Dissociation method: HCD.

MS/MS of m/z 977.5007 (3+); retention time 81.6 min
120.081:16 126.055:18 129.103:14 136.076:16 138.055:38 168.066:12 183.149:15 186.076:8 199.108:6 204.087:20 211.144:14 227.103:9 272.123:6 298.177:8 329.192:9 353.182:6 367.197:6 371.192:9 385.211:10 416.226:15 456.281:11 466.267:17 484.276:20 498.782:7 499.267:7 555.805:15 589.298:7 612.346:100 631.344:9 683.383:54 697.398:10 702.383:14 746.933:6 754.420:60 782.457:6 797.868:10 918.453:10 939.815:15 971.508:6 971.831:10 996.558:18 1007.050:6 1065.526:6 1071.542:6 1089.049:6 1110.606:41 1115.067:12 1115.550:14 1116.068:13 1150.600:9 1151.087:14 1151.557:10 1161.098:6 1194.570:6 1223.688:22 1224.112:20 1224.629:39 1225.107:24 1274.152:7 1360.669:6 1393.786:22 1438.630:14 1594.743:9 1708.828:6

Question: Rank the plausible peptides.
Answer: LPSSVFASEFEEDVGLLN(+0.98)KAAPVSGPRL
Match confidence: 90%
Runners-up: none in contention

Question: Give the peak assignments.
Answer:
m/z 1110.606: y11
m/z 1223.688: y12
m/z 697.398: y14++
m/z 746.933: y15++
m/z 1007.050: y19++
m/z 1071.542: y20++
m/z 1115.067: y21++
m/z 1150.600: y22++
m/z 1224.112: y23++
m/z 1360.669: y26++
m/z 939.815: y27+++
m/z 211.144: b2
m/z 298.177: b3
m/z 385.211: b4
m/z 484.276: b5
m/z 631.344: b6
m/z 702.383: b7
m/z 918.453: b9
m/z 1065.526: b10
m/z 1194.570: b11
m/z 1438.630: b13
m/z 1594.743: b15
m/z 367.197: b4-H2O
m/z 466.267: b5-H2O
m/z 183.149: a2
m/z 456.281: a5
m/z 971.508: parent-H2O+++
m/z 971.831: parent-NH3+++
m/z 272.123: int(PSS)
m/z 371.192: int(PSSV)
m/z 589.298: int(PSSVFA)
m/z 120.081: Imm-F